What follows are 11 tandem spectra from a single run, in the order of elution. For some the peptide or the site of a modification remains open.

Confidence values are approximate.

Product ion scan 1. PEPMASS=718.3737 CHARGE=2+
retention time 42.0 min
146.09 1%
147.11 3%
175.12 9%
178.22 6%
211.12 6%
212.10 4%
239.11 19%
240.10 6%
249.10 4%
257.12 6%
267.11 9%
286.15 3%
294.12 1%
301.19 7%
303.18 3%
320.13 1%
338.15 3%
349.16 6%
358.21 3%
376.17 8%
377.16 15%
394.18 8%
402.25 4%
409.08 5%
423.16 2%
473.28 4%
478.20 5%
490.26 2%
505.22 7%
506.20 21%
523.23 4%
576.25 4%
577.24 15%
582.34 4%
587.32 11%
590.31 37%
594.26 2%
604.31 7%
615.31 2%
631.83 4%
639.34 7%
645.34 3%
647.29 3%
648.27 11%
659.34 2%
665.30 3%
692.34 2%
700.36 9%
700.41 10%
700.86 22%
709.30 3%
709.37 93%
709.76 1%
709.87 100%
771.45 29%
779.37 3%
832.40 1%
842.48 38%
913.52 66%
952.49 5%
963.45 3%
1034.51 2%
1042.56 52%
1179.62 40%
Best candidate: QQHEAAALNAVQR (99%)
Share of listed intensity explained: 84% | Bond coverage: 11 of 12 | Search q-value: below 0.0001 | Residues whose order the peaks leave open: none
Explained peaks: 175.12 [y1], 303.18 [y2], 402.25 [y3], 473.28 [y4], 587.32 [y5], 700.41 [y6], 771.45 [y7], 842.48 [y8], 913.52 [y9], 1042.56 [y10], 1179.62 [y11], 590.31 [y11++], 257.12 [b2], 394.18 [b3], 523.23 [b4], 594.26 [b5], 665.30 [b6], 286.15 [y2-NH3], 645.34 [y12-H2O++], 239.11 [b2-H2O], 240.10 [b2-NH3], 376.17 [b3-H2O], 377.16 [b3-NH3], 505.22 [b4-H2O], 506.20 [b4-NH3], 576.25 [b5-H2O], 577.24 [b5-NH3], 647.29 [b6-H2O], 648.27 [b6-NH3], 832.40 [b8-NH3], 709.37 [precursor-H2O++], 709.87 [precursor-NH3++], 249.10 [int(HE-H2O)], 267.11 [int(HE)], 320.13 [int(HEA-H2O)], 338.15 [int(HEA)]

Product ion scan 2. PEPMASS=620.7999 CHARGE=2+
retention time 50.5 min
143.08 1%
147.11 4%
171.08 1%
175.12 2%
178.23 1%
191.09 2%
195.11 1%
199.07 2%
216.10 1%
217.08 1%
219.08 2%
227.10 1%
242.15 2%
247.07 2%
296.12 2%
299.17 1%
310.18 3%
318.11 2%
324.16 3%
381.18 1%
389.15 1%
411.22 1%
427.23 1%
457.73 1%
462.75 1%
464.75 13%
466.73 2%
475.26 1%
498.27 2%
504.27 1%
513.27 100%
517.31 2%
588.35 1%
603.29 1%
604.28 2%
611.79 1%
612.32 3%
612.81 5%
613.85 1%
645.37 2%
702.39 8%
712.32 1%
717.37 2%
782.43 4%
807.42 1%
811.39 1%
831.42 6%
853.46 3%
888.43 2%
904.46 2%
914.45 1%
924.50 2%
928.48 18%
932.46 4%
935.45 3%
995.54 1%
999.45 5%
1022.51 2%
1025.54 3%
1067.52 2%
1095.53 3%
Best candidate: LQGMVTETSM[Oxidation]K (90%)
Share of listed intensity explained: 9% | Bond coverage: 6 of 10 | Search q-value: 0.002 | Protein: Kinesin-like protein KIF23 (Kif23, E9Q5G3) | Residues whose order the peaks leave open: L1-Q2, T6-T8, S9-M10
Explained peaks: 147.11 [y1], 381.18 [y3], 712.32 [y6], 811.39 [y7], 999.45 [y9], 242.15 [b2], 299.17 [b3], 935.45 [y9-CH4SO], 612.32 [b6-H2O], 611.79 [precursor-H2O++]

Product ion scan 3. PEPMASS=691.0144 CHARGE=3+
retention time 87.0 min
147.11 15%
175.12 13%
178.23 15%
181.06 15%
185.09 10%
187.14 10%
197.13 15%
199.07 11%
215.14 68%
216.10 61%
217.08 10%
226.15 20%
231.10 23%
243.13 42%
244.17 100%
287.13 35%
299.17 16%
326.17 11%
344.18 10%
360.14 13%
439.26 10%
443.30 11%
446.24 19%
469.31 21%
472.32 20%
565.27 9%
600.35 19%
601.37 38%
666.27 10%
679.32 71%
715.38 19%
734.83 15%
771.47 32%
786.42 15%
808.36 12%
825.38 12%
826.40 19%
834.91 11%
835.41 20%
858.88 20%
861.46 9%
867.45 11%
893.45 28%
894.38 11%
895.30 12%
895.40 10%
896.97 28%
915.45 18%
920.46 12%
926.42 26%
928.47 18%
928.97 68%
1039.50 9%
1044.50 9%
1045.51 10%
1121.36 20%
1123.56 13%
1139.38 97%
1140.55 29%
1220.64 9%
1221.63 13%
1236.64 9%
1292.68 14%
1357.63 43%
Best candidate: SQAVQEHASTNM[Oxidation]GLEAIIR (90%)
Share of listed intensity explained: 19% | Bond coverage: 7 of 18 | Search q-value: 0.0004 | Protein: Nuclear receptor corepressor 2 (Ncor2, Q9WU42) | Residues whose order the peaks leave open: S1-Q2, V4-A8, S9-M12, G13-L14, A16-I18
Explained peaks: 175.12 [y1], 472.32 [y4], 601.37 [y5], 771.47 [y7], 1220.64 [y11], 928.47 [y17++], 216.10 [b2], 287.13 [b3], 834.91 [y15-NH3++], 199.07 [b2-NH3], 835.41 [y15-NH3++ 13C], 1221.63 [y11 13C]

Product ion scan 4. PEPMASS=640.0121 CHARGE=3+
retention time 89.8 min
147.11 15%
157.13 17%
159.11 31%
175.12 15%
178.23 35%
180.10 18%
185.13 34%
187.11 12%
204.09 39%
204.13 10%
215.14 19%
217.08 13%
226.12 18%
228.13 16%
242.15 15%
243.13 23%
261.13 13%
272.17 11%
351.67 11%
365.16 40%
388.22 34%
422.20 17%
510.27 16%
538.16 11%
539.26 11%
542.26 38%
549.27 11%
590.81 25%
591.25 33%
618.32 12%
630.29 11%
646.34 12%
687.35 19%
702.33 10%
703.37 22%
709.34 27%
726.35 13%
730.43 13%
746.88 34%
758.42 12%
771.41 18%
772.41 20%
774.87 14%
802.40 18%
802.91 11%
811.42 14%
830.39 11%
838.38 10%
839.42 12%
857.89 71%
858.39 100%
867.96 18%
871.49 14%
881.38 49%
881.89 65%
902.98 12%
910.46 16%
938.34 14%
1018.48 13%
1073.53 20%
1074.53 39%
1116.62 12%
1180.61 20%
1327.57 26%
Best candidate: IALQSPQPGHIINPASM[Oxidation]K (90%)
Share of listed intensity explained: 19% | Bond coverage: 7 of 17 | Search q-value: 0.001 | Protein: Proliferation marker protein Ki-67 (Mki67, E9PVX6) | Residues whose order the peaks leave open: L3-Q4, P6-Q7, P8-N13, P14-M17
Explained peaks: 147.11 [y1], 549.27 [y5], 1180.61 [y11], 590.81 [y11++], 703.37 [y13++], 746.88 [y14++], 902.98 [y17++], 185.13 [b2], 388.22 [y4-CH4SO], 1116.62 [y11-CH4SO], 646.34 [y12-NH3++], 802.40 [y15-NH3++], 157.13 [a2]

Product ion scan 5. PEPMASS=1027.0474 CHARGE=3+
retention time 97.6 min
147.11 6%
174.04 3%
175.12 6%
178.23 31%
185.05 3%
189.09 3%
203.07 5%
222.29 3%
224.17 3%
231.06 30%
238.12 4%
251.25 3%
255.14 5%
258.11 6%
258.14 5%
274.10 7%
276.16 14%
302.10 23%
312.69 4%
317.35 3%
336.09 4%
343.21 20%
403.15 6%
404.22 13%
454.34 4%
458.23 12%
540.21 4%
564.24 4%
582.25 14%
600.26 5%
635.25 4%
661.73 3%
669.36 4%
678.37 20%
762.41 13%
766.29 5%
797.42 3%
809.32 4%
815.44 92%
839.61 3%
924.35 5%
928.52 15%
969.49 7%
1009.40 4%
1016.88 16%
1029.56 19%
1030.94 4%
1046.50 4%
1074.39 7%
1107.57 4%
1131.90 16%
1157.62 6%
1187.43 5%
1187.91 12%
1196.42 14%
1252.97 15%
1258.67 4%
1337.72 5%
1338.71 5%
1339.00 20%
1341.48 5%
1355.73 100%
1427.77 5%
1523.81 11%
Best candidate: DDATGDLEDDGEDDSAERDEYMEDDEK (90%)
Share of listed intensity explained: 30% | Bond coverage: 12 of 26 | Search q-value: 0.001 | Protein: Spliceosome-associated protein CWC27 homolog (Cwc27, Q3TKY6) | Residues whose order the peaks leave open: G5-D6, G11-Y21, E23-D25
Explained peaks: 147.11 [y1], 276.16 [y2], 635.25 [y5], 766.29 [y6], 1016.88 [y17++], 1074.39 [y18++], 1131.90 [y19++], 1196.42 [y20++], 1252.97 [y21++], 1339.00 [y23++], 231.06 [b2], 302.10 [b3], 403.15 [b4], 258.14 [y2-H2O], 1187.43 [y20-H2O++], 1187.91 [y20-NH3++], 203.07 [a2], 274.10 [a3], 564.24 [int(RDEY)]

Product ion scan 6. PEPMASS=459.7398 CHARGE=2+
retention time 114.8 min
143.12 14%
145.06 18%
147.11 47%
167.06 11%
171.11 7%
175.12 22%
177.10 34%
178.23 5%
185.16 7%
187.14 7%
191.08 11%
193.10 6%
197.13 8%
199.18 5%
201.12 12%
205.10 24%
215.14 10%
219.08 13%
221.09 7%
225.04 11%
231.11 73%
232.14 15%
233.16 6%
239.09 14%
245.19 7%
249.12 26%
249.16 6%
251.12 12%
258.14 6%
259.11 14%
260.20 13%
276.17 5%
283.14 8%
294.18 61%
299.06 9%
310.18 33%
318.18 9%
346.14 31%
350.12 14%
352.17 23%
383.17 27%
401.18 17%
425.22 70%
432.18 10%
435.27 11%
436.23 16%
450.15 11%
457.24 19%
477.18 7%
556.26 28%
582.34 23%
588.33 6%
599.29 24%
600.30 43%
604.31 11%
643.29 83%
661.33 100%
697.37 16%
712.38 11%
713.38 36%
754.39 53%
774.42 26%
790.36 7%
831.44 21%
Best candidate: SGLGFFYK (99%)
Share of listed intensity explained: 23% | Bond coverage: 7 of 7 | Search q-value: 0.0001 | Protein: Calmodulin-regulated spectrin-associated protein 3 (Camsap3, Q80VC9) | Residues whose order the peaks leave open: none
Explained peaks: 147.11 [y1], 310.18 [y2], 457.24 [y3], 604.31 [y4], 661.33 [y5], 774.42 [y6], 831.44 [y7], 145.06 [b2], 258.14 [b3], 318.18 [int(LGF)], 352.17 [int(GFF)]
Likely also present: YGDFFIR, 2+, precursor 459.23. Ions: 175.12 [y1], 221.09 [b2], 435.27 [y3], 582.34 [y4], 697.37 [y5], 754.39 [y6]

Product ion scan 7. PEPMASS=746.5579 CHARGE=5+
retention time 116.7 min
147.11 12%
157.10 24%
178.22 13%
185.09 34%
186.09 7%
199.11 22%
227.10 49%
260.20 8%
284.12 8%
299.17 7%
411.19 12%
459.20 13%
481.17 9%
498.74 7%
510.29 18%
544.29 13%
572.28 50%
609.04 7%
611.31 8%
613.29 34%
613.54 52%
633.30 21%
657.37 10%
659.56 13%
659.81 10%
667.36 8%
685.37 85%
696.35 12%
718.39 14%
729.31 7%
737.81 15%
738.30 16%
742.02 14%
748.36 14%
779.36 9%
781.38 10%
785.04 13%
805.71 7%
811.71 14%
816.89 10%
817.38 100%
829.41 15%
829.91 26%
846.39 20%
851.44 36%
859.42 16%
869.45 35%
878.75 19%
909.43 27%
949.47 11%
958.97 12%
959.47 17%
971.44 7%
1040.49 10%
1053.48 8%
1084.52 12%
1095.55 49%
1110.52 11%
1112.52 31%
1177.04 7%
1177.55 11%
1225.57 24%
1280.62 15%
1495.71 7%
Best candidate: SFSHLLPSPEPSPEGSYVGQHSQGLGGHYADSYLK (99%)
Share of listed intensity explained: 73% | Bond coverage: 22 of 34 | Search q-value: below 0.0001 | Residues whose order the peaks leave open: S1-H4, P7-S8, P9-E10, G15-S16, G19-Q20, S22-Q23, G24-L25, A30-D31, S32-Y33
Explained peaks: 147.11 [y1], 260.20 [y2], 510.29 [y4], 696.35 [y6], 859.42 [y7], 498.74 [y8++], 1110.52 [y10], 1280.62 [y12], 1495.71 [y14], 748.36 [y14++], 816.89 [y15++], 909.43 [y17++], 958.97 [y18++], 1040.49 [y19++], 1112.52 [y21++], 742.02 [y21+++], 1177.04 [y22++], 785.04 [y22+++], 1225.57 [y23++], 817.38 [y23+++], 846.39 [y24+++], 878.75 [y25+++], 459.20 [b4], 572.28 [b5], 685.37 [b6], 869.45 [b8], 1095.55 [b10], 667.36 [b6-H2O], 851.44 [b8-H2O], 544.29 [a5], 657.37 [a6], 157.10 [int(VG)], 185.09 [int(PS)], 186.09 [int(GQ)], 199.11 [int(PE-CO)], 227.10 [int(PE)], 284.12 [int(PEG)], 299.17 [int(QGL)], 411.19 [int(PSPE)], 959.47 [y18++ 13C], 1177.55 [y22++ 13C]

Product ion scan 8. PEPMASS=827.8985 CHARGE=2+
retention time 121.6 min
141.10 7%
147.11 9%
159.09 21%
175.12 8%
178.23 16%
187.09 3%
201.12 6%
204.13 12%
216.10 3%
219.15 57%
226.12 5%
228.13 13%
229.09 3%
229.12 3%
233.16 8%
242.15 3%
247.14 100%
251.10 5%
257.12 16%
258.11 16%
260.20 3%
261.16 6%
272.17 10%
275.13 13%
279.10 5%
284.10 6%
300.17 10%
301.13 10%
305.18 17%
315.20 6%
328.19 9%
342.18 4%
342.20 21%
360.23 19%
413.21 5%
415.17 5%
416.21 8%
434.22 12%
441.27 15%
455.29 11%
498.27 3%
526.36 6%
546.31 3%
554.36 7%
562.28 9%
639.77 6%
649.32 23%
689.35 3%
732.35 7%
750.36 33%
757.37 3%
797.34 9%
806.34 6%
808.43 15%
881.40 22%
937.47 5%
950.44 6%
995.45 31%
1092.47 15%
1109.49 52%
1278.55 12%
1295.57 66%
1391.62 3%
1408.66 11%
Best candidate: VFIWNNMTSQETGK (99%)
Share of listed intensity explained: 72% | Bond coverage: 12 of 13 | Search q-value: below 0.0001 | Protein: Zinc finger and BTB domain containing 10 (Zbtb10, E9Q8X5) | Residues whose order the peaks leave open: V1-F2
Explained peaks: 147.11 [y1], 204.13 [y2], 305.18 [y3], 434.22 [y4], 562.28 [y5], 649.32 [y6], 750.36 [y7], 881.40 [y8], 995.45 [y9], 1109.49 [y10], 1295.57 [y11], 1408.66 [y12], 247.14 [b2], 360.23 [b3], 546.31 [b4], 416.21 [y4-H2O], 732.35 [y7-H2O], 1092.47 [y10-NH3], 1278.55 [y11-NH3], 639.77 [y11-NH3++], 1391.62 [y12-NH3], 757.37 [b6-NH3], 219.15 [a2], 216.10 [int(SQ)], 229.09 [int(NN)], 233.16 [int(FI-CO)], 258.11 [int(QE)], 261.16 [int(FI)], 272.17 [int(IW-CO)], 300.17 [int(IW)], 301.13 [int(WN)], 415.17 [int(WNN)], 159.09 [immonium W]

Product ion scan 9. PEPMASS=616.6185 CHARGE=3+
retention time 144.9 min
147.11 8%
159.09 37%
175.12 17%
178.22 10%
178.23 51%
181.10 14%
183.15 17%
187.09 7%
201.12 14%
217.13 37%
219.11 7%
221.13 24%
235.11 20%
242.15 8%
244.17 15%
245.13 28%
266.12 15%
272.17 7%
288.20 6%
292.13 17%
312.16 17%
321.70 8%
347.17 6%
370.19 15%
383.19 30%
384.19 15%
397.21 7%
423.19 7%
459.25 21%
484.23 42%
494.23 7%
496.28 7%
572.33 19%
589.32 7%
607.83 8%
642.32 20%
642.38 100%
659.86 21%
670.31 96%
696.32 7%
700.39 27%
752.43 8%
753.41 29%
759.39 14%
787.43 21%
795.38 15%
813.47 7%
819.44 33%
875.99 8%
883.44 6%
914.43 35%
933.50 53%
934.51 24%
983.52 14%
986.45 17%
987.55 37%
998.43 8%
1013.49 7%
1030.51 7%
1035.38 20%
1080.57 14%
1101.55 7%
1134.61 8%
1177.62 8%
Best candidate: MM[Oxidation]LDHC[Methylthio]LELQLFHR (55%); else M[Oxidation]MLDHC[Methylthio]LELQLFHR (35%)
Same sequence; the site is what is uncertain.
Protein: Spectrin alpha chain, non-erythrocytic 1 (Sptan1, P16546)
Explained peaks (top candidate): 175.12 [y1], 459.25 [y3], 572.33 [y4], 700.39 [y5], 813.47 [y6], 1035.38 [b8]
Likely also present: HQFAWPFYQPVDAIK, 3+, precursor 616.31. Ions: 147.11 [y1], 266.12 [b2], 484.23 [b4], 642.38 [y6], 670.31 [b5], 914.43 [b7], 933.50 [y8], 1080.57 [y9], 1177.62 [y10]

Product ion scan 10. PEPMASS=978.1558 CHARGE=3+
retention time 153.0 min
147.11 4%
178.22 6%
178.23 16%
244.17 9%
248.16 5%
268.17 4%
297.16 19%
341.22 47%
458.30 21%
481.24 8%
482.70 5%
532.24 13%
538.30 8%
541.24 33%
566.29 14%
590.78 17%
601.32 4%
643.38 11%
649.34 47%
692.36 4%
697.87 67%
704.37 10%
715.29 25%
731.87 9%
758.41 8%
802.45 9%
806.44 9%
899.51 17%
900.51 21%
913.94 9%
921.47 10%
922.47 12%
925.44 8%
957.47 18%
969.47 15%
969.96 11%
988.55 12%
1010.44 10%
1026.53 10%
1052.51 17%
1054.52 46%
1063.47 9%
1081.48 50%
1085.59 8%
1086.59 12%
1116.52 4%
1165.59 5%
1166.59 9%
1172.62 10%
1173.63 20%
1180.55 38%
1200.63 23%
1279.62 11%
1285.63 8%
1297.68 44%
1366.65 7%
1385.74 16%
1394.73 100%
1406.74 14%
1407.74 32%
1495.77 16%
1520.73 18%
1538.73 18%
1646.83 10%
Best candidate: VDTLHC[Methylthio]PPTAVVSATPPPDSVFSNLPPK (99%)
Share of listed intensity explained: 57% | Bond coverage: 16 of 27 | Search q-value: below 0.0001 | Protein: Ankyrin repeat domain-containing protein 11 (Ankrd11, E9Q4F7) | Residues whose order the peaks leave open: V1-H5, P7-T9, P18-D19, S20-V21, F22-L25
Explained peaks: 147.11 [y1], 244.17 [y2], 341.22 [y3], 802.45 [y7], 988.55 [y9], 1200.63 [y11], 1297.68 [y12], 649.34 [y12++], 1394.73 [y13], 697.87 [y13++], 1495.77 [y14], 566.29 [b5], 715.29 [b6], 1010.44 [b9], 1081.48 [b10], 541.24 [b10++], 1180.55 [b11], 590.78 [b11++], 1279.62 [b12], 1366.65 [b13], 1538.73 [b15], 1063.47 [b10-H2O], 532.24 [b10-H2O++], 1520.73 [b15-H2O], 538.30 [a5]

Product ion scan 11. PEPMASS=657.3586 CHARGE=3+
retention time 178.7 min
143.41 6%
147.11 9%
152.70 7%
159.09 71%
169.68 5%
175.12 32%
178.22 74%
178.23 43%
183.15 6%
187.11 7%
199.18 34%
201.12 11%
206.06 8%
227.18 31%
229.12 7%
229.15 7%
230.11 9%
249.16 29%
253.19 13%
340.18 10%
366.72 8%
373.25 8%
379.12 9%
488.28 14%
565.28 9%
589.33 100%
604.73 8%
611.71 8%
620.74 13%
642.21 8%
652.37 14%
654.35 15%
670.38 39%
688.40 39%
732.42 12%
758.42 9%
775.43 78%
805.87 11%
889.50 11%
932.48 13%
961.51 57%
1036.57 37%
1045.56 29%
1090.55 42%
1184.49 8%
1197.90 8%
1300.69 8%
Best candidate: LILESNPLEWSVTDVVR (99%)
Share of listed intensity explained: 57% | Bond coverage: 10 of 16 | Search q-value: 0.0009 | Protein: Scm-like with four MBT domains protein 2 (Sfmbt2, Q5DTW2) | Residues whose order the peaks leave open: L3-N6, P7-L8
Explained peaks: 175.12 [y1], 373.25 [y3], 488.28 [y4], 589.33 [y5], 688.40 [y6], 775.43 [y7], 961.51 [y8], 1090.55 [y9], 1300.69 [y11], 227.18 [b2], 670.38 [b6], 652.37 [b6-H2O], 199.18 [a2], 187.11 [int(SV)], 201.12 [int(VT)], 340.18 [int(PLE)], 159.09 [immonium W]

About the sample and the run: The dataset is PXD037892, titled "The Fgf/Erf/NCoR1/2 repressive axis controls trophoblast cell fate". The sample was obtained from Mus musculus. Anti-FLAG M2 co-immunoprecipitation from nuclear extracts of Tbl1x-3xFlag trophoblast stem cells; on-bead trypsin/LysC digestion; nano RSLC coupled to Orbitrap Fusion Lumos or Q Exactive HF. Sample conditions: strain: TSGFP trophoblast stem cell line; material: trophoblast stem cells; genotype: Tbl1x-3xFlag overexpression; treatment: PD0325901; dose: 3 µM; extract: anti-FLAG co-immunoprecipitation of nuclear extract, on-bead digest; method: Orbitrap Fusion Lumos. Proteins were subjected to digestion with trypsin. These are HCD spectra.